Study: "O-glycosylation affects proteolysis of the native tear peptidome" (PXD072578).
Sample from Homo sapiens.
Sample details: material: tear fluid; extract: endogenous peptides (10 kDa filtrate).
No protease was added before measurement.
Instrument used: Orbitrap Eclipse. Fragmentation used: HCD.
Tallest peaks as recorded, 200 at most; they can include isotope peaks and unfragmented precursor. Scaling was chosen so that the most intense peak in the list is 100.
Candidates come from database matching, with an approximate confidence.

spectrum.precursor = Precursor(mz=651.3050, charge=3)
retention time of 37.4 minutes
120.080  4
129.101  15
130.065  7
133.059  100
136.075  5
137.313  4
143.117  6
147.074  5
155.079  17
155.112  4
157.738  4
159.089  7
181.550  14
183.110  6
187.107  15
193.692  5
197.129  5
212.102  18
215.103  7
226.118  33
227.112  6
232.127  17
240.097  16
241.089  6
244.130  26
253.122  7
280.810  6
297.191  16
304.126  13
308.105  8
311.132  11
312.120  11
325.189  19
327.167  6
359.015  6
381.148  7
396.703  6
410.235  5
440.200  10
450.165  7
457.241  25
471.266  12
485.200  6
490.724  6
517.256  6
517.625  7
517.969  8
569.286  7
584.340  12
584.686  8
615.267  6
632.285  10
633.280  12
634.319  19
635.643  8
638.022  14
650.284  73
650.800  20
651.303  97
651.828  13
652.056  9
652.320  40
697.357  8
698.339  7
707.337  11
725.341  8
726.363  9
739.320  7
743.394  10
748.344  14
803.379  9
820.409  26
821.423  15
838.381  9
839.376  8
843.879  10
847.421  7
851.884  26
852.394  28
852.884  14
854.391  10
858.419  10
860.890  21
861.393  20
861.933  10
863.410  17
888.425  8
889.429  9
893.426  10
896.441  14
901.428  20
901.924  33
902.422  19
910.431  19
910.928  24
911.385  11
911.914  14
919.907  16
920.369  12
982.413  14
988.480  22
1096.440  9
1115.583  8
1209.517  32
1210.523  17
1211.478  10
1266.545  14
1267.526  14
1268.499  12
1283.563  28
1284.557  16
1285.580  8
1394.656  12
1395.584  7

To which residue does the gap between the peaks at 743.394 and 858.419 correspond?
The step is 115.025; aspartate (D) has residue mass 115.027 and matches it.

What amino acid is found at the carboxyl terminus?
Asparagine [N].

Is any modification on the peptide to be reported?
Yes, specifically carbamidomethylation on C7.

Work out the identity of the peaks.
133.059 (y1), 136.075 (Imm-Y), 159.089 (Imm-W), 215.103 (y2-NH3), 226.118 (internal PGA), 232.127 (y2), 327.167 (internal TPGA), 457.241 (y5), 471.266 (b4), 490.724 (b7++), 634.319 (b5), 651.303 (precursor+++), 726.363 (y8-NH3), 739.320 (b12-H2O++), 743.394 (y8), 748.344 (b12++), 803.379 (b6-NH3), 820.409 (b6), 851.884 (b15-H2O++), 854.391 (y15-NH3++), 858.419 (y9), 860.890 (b15++), 861.393 (b15++ isotope), 901.428 (b16-H2O++), 901.924 (b16-NH3++), 902.422 (b16-NH3++ isotope), 910.431 (b16++), 910.928 (y16-H2O++), 911.385 (y16-NH3++), 919.907 (y16++), 1209.517 (b9), 1210.523 (b9 isotope), 1266.545 (b10)

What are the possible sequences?
#1 INSRYWC[+57.0215]NDGKTPGAVN - 99%

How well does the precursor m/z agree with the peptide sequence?
We calculate m/z 651.3075, so the error is -3.8 ppm.

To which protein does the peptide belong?
Lysozyme C (LYZ, P61626), residues 77 to 93.

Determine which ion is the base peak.
The annotation at m/z 133.059 is y1, which stands for the last residue (N), charge 1+.